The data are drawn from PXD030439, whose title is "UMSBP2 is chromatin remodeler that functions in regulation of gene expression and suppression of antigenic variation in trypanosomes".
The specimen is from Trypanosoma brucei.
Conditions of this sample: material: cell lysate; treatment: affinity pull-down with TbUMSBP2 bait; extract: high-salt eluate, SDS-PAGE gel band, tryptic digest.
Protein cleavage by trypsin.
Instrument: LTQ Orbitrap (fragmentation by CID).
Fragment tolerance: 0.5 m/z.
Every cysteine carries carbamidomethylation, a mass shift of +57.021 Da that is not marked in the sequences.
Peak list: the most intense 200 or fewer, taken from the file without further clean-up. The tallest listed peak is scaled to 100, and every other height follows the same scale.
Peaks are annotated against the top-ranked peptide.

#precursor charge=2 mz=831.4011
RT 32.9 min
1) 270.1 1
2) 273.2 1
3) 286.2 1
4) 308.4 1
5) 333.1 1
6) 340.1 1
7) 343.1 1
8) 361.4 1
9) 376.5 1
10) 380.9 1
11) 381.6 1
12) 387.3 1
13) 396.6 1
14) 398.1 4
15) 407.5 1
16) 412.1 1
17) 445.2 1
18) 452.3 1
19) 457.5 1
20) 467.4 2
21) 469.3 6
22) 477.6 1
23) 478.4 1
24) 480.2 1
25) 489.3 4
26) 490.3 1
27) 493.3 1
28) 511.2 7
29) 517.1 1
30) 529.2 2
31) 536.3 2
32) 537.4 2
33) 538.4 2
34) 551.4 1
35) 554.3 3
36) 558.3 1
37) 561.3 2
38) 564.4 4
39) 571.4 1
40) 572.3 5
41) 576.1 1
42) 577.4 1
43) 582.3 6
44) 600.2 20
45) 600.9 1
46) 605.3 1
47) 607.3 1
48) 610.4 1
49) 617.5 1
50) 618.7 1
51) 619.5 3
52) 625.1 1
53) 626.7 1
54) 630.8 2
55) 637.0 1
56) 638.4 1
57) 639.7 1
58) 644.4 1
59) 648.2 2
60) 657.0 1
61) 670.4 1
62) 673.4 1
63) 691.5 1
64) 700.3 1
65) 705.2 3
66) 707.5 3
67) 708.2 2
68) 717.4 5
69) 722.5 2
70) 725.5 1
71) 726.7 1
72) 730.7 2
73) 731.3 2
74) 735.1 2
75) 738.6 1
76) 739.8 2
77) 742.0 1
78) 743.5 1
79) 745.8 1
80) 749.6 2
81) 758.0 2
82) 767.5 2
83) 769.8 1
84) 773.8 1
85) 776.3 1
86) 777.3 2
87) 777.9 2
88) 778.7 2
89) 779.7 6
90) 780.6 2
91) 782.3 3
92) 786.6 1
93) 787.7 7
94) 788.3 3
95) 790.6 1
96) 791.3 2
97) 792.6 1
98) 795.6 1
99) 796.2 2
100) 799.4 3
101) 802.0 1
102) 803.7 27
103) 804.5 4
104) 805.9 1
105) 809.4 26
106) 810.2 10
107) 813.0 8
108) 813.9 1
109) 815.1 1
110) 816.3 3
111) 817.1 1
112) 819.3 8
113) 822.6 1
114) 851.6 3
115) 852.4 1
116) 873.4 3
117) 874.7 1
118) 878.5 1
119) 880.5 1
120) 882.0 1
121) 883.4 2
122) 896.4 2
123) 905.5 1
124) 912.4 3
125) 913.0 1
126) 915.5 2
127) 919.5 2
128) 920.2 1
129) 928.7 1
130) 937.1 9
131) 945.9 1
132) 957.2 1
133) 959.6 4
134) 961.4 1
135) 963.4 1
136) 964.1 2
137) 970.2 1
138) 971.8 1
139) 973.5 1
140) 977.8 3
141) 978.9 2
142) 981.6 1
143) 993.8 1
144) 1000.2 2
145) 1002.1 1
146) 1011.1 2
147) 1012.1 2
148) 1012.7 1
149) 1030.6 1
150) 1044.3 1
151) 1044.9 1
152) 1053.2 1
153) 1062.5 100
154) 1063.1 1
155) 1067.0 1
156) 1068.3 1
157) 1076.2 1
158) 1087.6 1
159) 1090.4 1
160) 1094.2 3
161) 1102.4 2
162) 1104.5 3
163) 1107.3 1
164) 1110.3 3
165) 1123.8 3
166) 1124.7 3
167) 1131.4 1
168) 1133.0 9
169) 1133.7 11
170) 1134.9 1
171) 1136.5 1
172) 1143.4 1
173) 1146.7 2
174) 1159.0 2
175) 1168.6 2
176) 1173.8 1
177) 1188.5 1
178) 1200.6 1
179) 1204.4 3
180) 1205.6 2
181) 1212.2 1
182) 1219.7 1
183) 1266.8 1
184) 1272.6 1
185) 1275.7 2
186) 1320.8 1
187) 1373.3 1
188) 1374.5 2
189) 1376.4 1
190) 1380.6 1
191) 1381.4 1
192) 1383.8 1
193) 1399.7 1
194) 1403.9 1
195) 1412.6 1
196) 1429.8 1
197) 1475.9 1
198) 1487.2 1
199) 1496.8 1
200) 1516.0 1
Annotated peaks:
1062.5 y8
600.2 b7
1133.7 y9
511.2 b6-H2O
582.3 b7-H2O
572.3 a7
1204.4 y10
1104.5 b11
705.2 y5
1275.7 y11
529.2 b6
1134.9 y9 M+1
Peptide: DALSAAAPPYFTYM[+15.9949]K
Chance of being right: 99%
Modifications: oxidation on M14
Theoretical neutral mass: 1660.7807 Da
Mass error: +4.2 ppm
Protein match: PX domain-containing protein (Tb07.26A24.860, Q57X66)
Organism: Trypanosoma brucei
Residues the ladder does not order: D1-S4, P8-Y10, T12-K15